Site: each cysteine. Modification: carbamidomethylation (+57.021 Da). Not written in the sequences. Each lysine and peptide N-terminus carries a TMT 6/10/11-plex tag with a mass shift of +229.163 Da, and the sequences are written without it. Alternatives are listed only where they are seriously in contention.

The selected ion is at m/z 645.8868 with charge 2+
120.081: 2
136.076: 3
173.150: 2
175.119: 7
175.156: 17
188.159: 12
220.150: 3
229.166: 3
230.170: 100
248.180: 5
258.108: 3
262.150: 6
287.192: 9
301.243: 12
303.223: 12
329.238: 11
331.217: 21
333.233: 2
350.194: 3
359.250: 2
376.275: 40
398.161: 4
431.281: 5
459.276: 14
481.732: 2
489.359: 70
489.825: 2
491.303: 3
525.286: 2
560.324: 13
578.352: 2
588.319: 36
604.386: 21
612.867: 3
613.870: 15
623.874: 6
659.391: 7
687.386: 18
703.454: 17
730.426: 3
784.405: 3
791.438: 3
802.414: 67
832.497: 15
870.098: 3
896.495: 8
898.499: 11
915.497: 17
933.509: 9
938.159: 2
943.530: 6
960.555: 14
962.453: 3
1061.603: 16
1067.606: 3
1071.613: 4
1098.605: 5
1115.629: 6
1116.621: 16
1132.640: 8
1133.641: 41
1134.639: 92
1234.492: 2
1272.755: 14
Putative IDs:
1. TQEVDLK - very strong, 99%
Formula: C51[13C]8H101N11[15N]2O18 | Calculated monoisotopic mass: 1289.7597 Da | Share of listed intensity explained: 56% | Source protein: Collagen alpha-1(XIV) chain (Col14a1, Q80X19)
Fragment annotation:
m/z 230.170: cleaved tag
m/z 489.359: y2
m/z 802.414: b5
m/z 376.275: y1
m/z 588.319: b3
m/z 331.217: b1
m/z 604.386: y3
m/z 687.386: b4
m/z 915.497: b6
m/z 703.454: y4
m/z 832.497: y5
m/z 459.276: b2
m/z 960.555: y6
m/z 560.324: a3
m/z 303.223: a1
m/z 659.391: a4
m/z 943.530: y6-NH3
m/z 431.281: a2
m/z 784.405: b5-H2O
m/z 258.108: QE internal
m/z 359.250: y1-NH3

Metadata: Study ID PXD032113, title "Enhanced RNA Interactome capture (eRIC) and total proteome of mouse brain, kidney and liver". Material from Mus musculus was analysed. Conditions of this sample: strain: C57BL/6J; genotype: wild type. Protease: trypsin. The mass spectrometer used for acquisition was Orbitrap Fusion Lumos.